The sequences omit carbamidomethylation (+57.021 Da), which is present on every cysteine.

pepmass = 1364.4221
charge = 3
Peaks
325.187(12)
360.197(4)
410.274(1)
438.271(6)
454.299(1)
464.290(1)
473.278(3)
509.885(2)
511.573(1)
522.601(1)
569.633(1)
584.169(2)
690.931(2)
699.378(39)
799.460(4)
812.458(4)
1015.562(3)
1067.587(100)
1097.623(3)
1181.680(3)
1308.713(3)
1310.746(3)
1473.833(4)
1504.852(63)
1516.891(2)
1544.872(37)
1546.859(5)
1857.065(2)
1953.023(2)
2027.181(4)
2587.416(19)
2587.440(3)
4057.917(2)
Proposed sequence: TIIDSLRPSILTYAPTLGIINNGYPVQIPGTIPEIGGAR (confidence 0.90)
Modifications: none
Cleavages seen: 12 of 38
Taxon: Nitrososphaera viennensis
Neutral mass: 4090.244 Da
Order taken from the database: T1-R7, P8-T12, P15-I20, N21-Y24, P25-V26, Q27-I28, P29-T31, P33-E34, G36-R39
What each peak is: y4 at 360.197, y5 at 473.278, y7 at 699.378, y8 at 812.458, y11 at 1067.587, y13 at 1308.713, y15 at 1504.852, y19 at 1953.023, b7 at 799.460, b12 at 1310.746, b13 at 1473.833, b14 at 1544.872, b24 at 2587.416, internal PVQ at 325.187, internal PVQI at 438.271

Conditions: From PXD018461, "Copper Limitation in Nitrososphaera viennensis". Organism(s): Nitrososphaera viennensis EN76. Recorded for this sample: strain: EN76; material: cells; treatment: copper limitation (TETA chelator); time: 13 days; extract: TRIzol protein extract. Enzyme: trypsin. What were the spectra measured on? Q Exactive Plus. The peak lists were processed by MaxQuant, which moves fragments of known charge to their 1+ m/z.